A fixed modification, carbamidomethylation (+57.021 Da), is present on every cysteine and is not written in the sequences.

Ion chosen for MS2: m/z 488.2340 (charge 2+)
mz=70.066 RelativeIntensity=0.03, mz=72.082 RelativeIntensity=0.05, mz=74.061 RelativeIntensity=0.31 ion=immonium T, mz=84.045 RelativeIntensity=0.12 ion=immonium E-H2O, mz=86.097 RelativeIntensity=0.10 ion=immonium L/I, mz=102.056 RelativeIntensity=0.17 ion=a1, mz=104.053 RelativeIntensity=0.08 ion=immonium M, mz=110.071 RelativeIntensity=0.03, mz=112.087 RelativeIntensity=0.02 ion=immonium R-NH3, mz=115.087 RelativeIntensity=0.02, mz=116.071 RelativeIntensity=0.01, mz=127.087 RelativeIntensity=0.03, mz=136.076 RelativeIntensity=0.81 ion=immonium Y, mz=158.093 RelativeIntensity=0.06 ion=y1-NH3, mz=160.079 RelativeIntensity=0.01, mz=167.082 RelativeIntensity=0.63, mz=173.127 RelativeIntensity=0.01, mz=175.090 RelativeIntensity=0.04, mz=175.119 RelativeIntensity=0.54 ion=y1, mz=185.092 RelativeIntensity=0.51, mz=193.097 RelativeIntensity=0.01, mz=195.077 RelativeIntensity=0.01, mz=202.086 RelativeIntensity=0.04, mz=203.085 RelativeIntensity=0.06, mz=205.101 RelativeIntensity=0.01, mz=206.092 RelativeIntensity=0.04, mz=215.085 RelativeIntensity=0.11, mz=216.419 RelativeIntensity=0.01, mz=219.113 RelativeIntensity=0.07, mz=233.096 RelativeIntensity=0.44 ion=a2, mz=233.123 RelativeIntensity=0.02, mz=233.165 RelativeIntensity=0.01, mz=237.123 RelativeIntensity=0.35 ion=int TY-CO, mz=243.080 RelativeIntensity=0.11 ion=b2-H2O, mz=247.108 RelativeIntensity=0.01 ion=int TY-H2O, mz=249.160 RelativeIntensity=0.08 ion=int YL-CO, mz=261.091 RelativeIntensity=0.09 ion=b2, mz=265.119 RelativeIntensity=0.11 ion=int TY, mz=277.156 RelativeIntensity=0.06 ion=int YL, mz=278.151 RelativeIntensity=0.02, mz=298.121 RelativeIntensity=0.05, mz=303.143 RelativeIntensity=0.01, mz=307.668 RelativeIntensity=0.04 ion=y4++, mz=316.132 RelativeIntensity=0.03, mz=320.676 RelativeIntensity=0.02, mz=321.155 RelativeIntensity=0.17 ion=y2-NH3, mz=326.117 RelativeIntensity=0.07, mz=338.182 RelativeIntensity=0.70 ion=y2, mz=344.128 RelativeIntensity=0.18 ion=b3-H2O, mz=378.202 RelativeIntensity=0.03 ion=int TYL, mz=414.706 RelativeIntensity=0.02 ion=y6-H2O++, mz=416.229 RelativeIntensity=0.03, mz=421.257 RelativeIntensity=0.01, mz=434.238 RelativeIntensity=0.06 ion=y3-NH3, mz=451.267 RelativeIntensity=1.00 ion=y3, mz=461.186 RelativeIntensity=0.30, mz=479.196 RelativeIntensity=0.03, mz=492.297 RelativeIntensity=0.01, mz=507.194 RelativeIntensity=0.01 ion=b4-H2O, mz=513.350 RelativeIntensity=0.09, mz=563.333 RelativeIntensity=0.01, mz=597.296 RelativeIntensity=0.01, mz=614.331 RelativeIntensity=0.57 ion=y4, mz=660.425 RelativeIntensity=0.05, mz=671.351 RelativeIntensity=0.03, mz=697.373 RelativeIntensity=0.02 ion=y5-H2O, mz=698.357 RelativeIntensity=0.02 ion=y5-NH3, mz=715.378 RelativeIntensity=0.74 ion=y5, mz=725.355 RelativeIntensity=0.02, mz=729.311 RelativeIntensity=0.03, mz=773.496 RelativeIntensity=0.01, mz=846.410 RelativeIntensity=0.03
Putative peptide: EMTYLYR (confidence 99%)
Taxon: Frankia alni | Neutral mass: 974.453 Da | Order not fixed by the main ion series: E1-M2

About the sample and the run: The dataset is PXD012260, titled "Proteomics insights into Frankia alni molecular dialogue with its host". Source organism: Frankia alni ACN14a. Sample conditions: strain: ACN14a. Enzymatic digestion was performed using trypsin. The data come from Q Exactive.